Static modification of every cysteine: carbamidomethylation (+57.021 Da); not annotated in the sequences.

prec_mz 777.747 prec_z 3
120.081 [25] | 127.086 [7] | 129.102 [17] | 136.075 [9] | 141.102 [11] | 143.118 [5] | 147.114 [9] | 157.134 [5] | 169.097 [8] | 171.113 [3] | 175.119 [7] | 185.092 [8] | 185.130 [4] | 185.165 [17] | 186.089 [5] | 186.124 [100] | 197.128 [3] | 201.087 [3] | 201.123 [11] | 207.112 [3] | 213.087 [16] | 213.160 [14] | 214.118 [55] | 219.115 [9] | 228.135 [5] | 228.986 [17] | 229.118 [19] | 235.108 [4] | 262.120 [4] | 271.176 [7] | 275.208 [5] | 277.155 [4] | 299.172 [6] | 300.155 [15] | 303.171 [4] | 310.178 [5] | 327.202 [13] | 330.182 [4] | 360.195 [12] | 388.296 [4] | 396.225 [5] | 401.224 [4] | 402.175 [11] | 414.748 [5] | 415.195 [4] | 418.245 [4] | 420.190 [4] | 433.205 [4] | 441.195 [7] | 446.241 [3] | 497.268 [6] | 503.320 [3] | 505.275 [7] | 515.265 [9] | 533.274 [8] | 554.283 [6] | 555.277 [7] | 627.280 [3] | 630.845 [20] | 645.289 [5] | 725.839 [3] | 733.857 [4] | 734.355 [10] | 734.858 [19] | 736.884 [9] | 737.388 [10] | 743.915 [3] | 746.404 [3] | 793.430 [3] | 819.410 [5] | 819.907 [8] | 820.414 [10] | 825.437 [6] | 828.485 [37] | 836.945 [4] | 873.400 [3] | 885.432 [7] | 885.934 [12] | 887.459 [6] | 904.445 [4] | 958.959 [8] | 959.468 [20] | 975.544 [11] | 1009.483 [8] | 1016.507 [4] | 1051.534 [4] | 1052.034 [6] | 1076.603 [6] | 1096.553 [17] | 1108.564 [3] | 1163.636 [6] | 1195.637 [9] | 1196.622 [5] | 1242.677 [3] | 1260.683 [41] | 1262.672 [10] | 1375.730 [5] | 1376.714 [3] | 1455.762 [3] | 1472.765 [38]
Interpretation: NVISFAGGLPDPSTFPVEDIKK
Certainty: 99%
Mods: none | Elemental formula: C107H167N25O33 | Monoisotopic mass: 2330.2158 Da | Explained intensity: 59% | Bonds covered: 14 of 21
Peak labels:
ion	m/z
imm. F	120.081
y1-18	129.102
internal GL-28	143.118
y1	147.114
internal GL	171.113
internal PS	185.092
internal VI-28	185.165
internal AGG	186.089
a2	186.124
internal PV	197.128
internal IS	201.123
internal SF-28	207.112
internal PD	213.087
internal VI	213.160
b2	214.118
internal FA	219.115
internal GGL	228.135
internal VE	229.118
internal SF	235.108
y2	275.208
internal AGGL	299.172
b3-17	310.178
b3	327.202
y3	388.296
b4-18	396.225
y7(2+)	414.748
internal PVED	441.195
y4	503.320
internal PVEDI	554.283
y11(2+)	630.845
internal PDPSTF	645.289
y13(2+)	736.884
y13(2+) M+1	737.388
y14(2+)	793.430
y7	828.485
y8	975.544
y9	1076.603
y10	1163.636
y11-18	1242.677
y11	1260.683
y12	1375.730
y13-17	1455.762
y13	1472.765

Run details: Experimental condition: organism: Metallosphaera javensis; material: whole cells; treatment: none (host monoculture). The peptides come from proteins digested with trypsin. The peptide ions were fragmented by HCD; the mass spectrometer was Orbitrap Exploris 480.